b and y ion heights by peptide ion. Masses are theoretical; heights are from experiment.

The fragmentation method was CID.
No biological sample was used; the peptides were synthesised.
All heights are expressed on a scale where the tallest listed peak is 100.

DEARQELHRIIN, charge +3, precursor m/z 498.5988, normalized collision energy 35
245.077 | 11 b2
246.145 | 9 y2
316.114 | 1 b3
326.698 | 30 y5^2
365.162 | 7 b6^2
383.240 | 63 y6^2
421.704 | 6 b7^2
472.215 | 10 b4
490.233 | 6 b8^2
515.330 | 24 y4
568.284 | 64 b9^2
589.841 | 9 y9^2
600.274 | 9 b5
624.826 | 66 b10^2
625.360 | 100 y10^2
652.389 | 44 y5
681.368 | 63 b11^2
689.881 | 9 y11^2
729.316 | 67 b6
765.473 | 6 y6
842.400 | 17 b7

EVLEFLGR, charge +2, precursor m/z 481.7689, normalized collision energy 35
175.119 | 5 y1
229.118 | 10 b2
232.140 | 48 y2
342.202 | 4 b3
345.224 | 39 y3
367.713 | 39 y6^2
417.248 | 2 y7^2
471.245 | 5 b4
492.293 | 100 y4
618.313 | 2 b5
621.336 | 34 y5
731.397 | 3 b6
734.420 | 28 y6
788.419 | 1 b7

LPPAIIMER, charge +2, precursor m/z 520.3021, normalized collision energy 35
175.119 | 1 y1
211.144 | 19 b2
304.162 | 2 y2
308.197 | 2 b3
331.189 | 1 y5^2
379.234 | 3 b4
415.234 | 23 y7^2
435.202 | 5 y3
463.760 | 79 y8^2
492.318 | 17 b5
548.286 | 7 y4
605.402 | 3 b6
661.370 | 5 y5
732.407 | 3 y6
736.443 | 1 b7
829.460 | 100 y7
926.513 | 4 y8

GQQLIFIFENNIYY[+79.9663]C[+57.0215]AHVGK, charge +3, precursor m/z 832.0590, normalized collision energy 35
314.146 | 3 b3
427.230 | 6 b4
539.215 | 4 y8^2
540.314 | 12 b5
671.329 | 2 y6
687.382 | 7 b6
709.800 | 4 y11^2
774.321 | 8 y12^2
800.466 | 19 b7
847.855 | 13 y13^2
904.397 | 22 y14^2
914.359 | 2 y7
947.535 | 3 b8
977.932 | 100 y15^2
1034.474 | 50 y16^2
1076.578 | 2 b9
1077.422 | 5 y8
1091.016 | 38 y17^2
1096.487 | 2 b17^2
1146.021 | 10 b18^2
1155.045 | 35 y18^2
1174.532 | 1 b19^2
1190.620 | 2 b10

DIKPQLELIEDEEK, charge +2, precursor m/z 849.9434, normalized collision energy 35
405.198 | 2 y3
520.225 | 3 y4
649.268 | 5 y5
671.840 | 14 y11^2
695.409 | 2 b6
735.888 | 37 y12^2
762.352 | 5 y6
792.430 | 56 y13^2
824.451 | 4 b7
875.436 | 6 y7
937.535 | 2 b8
1004.478 | 6 y8
1050.619 | 3 b9
1117.562 | 4 y9
1179.662 | 4 b10
1245.621 | 2 y10
1294.689 | 5 b11
1342.674 | 100 y11
1423.731 | 4 b12
1552.774 | 3 b13

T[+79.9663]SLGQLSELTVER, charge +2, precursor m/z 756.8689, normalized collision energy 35
269.053 | 2 b2
304.162 | 34 y2
373.706 | 7 y6^2
382.137 | 18 b3
403.230 | 32 y3
439.159 | 5 b4
473.764 | 6 y8^2
504.278 | 73 y4
537.793 | 4 y9^2
566.304 | 14 y10^2
567.217 | 14 b5
617.362 | 48 y5
622.846 | 28 y11^2
666.362 | 10 y12^2
680.302 | 17 b6
746.404 | 26 y6
767.333 | 2 b7
833.436 | 100 y7
896.376 | 5 b8
946.520 | 71 y8
1009.460 | 10 b9
1074.579 | 19 y9
1110.508 | 5 b10
1131.600 | 86 y10
1209.576 | 7 b11
1244.684 | 3 y11
1331.717 | 4 y12
1338.619 | 5 b12

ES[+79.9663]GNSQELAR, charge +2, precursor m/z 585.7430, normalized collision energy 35
175.119 | 27 y1
246.156 | 76 y2
297.048 | 4 b2
352.190 | 37 y6^2
354.070 | 1 b3
359.240 | 61 y3
409.212 | 5 y7^2
437.723 | 6 y8^2
468.113 | 5 b4
488.283 | 100 y4
521.222 | 15 y9^2
555.145 | 14 b5
616.341 | 37 y5
683.203 | 9 b6
703.373 | 38 y6
812.246 | 2 b7
817.416 | 3 y7
874.438 | 8 y8
925.330 | 4 b8
996.367 | 5 b9
1041.436 | 2 y9

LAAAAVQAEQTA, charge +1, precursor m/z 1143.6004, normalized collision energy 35
398.240 | 1 b5
497.308 | 5 b6
625.367 | 9 b7
647.299 | 5 y6
696.404 | 12 b8
746.368 | 3 y7
825.446 | 25 b9
888.442 | 2 y9
953.505 | 32 b10
959.479 | 2 y10
1054.553 | 100 b11

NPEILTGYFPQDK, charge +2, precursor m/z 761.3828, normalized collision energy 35
262.140 | 3 y2
341.146 | 19 b3
390.198 | 1 y3
454.230 | 25 b4
478.230 | 1 y8^2
487.251 | 100 y4
534.772 | 1 y9^2
567.314 | 30 b5
634.320 | 55 y5
655.835 | 4 y11^2
668.361 | 42 b6
704.361 | 28 y12^2
725.383 | 6 b7
797.383 | 25 y6
854.404 | 88 y7
888.446 | 32 b8
955.452 | 77 y8
1035.515 | 70 b9
1068.536 | 68 y9
1132.567 | 1 b10
1181.620 | 21 y10
1260.626 | 3 b11
1310.663 | 4 y11
1375.653 | 4 b12

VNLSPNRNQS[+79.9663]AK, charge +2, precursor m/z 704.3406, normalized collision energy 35
595.769 | 1 b10^2
627.250 | 2 y5
631.288 | 1 b11^2
654.806 | 100 y11^2

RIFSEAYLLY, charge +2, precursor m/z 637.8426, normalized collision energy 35
295.165 | 9 y2
408.249 | 3 y3
417.261 | 2 b3
434.222 | 6 b7^2
490.764 | 62 b8^2
547.306 | 100 b9^2
571.313 | 2 y4
704.373 | 4 b6
867.436 | 14 b7
980.520 | 45 b8
1093.604 | 9 b9

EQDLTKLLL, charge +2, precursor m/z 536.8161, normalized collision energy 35
245.186 | 21 y2
258.108 | 4 b2
358.270 | 6 y3
373.135 | 2 b3
408.265 | 2 y7^2
414.727 | 13 b7^2
471.269 | 100 b8^2
486.219 | 41 b4
587.413 | 48 y5
700.497 | 6 y6
715.362 | 4 b6
815.524 | 18 y7
828.446 | 17 b7
941.530 | 22 b8

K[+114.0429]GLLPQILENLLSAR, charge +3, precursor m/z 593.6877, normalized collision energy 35
175.119 | 3 y1
246.156 | 15 y2
280.182 | 2 y5^2
333.188 | 96 y3
376.227 | 10 b6^2
401.725 | 1 y7^2
413.251 | 1 b3
432.769 | 55 b7^2
446.272 | 67 y4
458.267 | 20 y8^2
489.311 | 43 b8^2
514.809 | 8 y9^2
526.335 | 13 b4
553.832 | 39 b9^2
559.356 | 9 y5
578.838 | 3 y10^2
610.854 | 16 b10^2
623.388 | 2 b5
627.364 | 11 y11^2
667.396 | 62 b11^2
673.399 | 25 y6
683.906 | 2 y12^2
723.938 | 100 b12^2
751.446 | 25 b6
767.454 | 33 b13^2
768.959 | 2 y14^2
802.442 | 45 y7
802.972 | 27 b14^2
864.530 | 14 b7
915.526 | 15 y8
977.614 | 2 b8
1028.610 | 2 y9
1106.657 | 1 b9

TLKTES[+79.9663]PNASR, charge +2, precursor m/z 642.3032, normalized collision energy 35
215.139 | 3 b2
262.151 | 3 y2
333.188 | 3 y3
343.234 | 10 b3
370.665 | 1 b6^2
444.282 | 10 b4
447.231 | 3 y4
476.213 | 2 b8^2
511.731 | 1 b9^2
535.237 | 70 y9^2
544.284 | 100 y5
555.247 | 9 b10^2
573.324 | 23 b5
591.779 | 8 y10^2
711.282 | 23 y6
740.323 | 2 b6
840.325 | 3 y7
941.372 | 47 y8
951.418 | 1 b8
1022.455 | 4 b9
1069.467 | 9 y9
1109.487 | 2 b10